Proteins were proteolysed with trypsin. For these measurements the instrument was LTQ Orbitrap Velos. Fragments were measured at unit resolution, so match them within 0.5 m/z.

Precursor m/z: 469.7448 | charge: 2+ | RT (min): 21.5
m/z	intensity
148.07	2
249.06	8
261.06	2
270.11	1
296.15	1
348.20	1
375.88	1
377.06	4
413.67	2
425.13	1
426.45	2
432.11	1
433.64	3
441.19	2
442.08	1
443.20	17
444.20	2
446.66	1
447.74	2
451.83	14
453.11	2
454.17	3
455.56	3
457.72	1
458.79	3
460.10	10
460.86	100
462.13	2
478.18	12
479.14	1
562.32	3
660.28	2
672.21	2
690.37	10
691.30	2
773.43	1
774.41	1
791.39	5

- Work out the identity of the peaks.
  148.07 is y1; 249.06 is y2; 377.06 is y3; 478.18 is y4; 562.32 is b5; 690.37 is b6; 660.28 is y6-H2O; 443.20 is b4-H2O; 460.86 is precursor-H2O^2; 444.20 is b4-H2O 13C; 479.14 is y4 13C; 691.30 is b6 13C

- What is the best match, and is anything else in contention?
  - FLSITQTE (99%)

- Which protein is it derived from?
  ABC transporter substrate-binding protein (FLM02_07500, A0A544H8A8), residues 250 to 257; number of other genes with the same peptide: 6.

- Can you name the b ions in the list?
  b5 and b6.